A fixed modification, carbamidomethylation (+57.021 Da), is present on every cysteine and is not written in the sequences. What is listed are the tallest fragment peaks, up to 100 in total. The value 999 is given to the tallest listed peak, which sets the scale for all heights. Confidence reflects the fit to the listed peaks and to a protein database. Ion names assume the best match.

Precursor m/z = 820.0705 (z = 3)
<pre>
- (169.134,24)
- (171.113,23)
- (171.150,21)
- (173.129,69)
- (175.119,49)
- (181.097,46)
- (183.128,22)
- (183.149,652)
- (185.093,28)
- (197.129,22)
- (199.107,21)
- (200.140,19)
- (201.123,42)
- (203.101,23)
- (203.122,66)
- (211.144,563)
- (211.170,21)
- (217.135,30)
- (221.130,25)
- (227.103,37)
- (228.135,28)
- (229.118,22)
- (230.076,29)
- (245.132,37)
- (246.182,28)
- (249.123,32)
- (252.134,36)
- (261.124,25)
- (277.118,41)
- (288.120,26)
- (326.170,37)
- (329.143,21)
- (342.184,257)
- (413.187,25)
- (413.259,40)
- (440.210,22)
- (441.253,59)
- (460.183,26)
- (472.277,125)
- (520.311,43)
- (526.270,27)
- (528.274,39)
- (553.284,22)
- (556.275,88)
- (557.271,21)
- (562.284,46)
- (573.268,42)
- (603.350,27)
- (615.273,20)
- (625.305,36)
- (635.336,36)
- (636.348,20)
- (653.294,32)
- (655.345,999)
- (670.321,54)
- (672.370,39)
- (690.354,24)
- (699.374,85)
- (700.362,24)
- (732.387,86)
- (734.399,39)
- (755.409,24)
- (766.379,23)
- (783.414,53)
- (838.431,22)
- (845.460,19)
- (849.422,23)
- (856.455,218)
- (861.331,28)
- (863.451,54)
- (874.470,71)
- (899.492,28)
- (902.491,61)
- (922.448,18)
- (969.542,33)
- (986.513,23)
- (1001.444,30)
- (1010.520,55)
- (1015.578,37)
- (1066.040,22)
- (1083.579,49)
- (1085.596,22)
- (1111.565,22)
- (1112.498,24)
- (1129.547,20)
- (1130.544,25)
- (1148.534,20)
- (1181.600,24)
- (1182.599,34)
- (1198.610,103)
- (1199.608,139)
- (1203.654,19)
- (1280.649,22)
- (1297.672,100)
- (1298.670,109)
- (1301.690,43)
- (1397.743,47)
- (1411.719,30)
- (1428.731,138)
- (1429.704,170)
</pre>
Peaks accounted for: 562.284 y6, 732.387 y8 +GI, 845.460 y9 +I, 902.491 y10 +G, 1015.578 y11 +L, 1203.654 y13 +GM, 1397.743 y15 +PP, 699.374 y15++, 1129.547 y23++, 201.123 b2 +TV, 173.129 a2
Call: TVPTMGAGWCPPGMLGIGIGGTAEK, fairly confident, 90%
Error: +1.7 ppm
Share of listed intensity explained: 8%
Source protein: Fumarate hydratase class I (fumA, Q1LL24)
Residues: 190-214
Measured neutral mass: 2457.190 Da
Order not fixed by the main ion series: T1-V2, P3-C10, G13-M14, G18-I19, G20-K25
Probable second peptide in the scan: TEGVADDELAFEATFEVYPEVK (3+, m/z 820.39): 246.182 y2, 288.120 b3, 472.277 y4, 635.336 y5, 863.451 y7, 1001.444 b10, 1010.520 y8, 1111.565 y9, 1182.599 y10

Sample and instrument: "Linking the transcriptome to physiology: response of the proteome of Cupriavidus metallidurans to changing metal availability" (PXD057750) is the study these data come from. Source species: Cupriavidus metallidurans CH34. Digestion: trypsin. MS2 spectra: HCD, acquired on Orbitrap Exploris 480.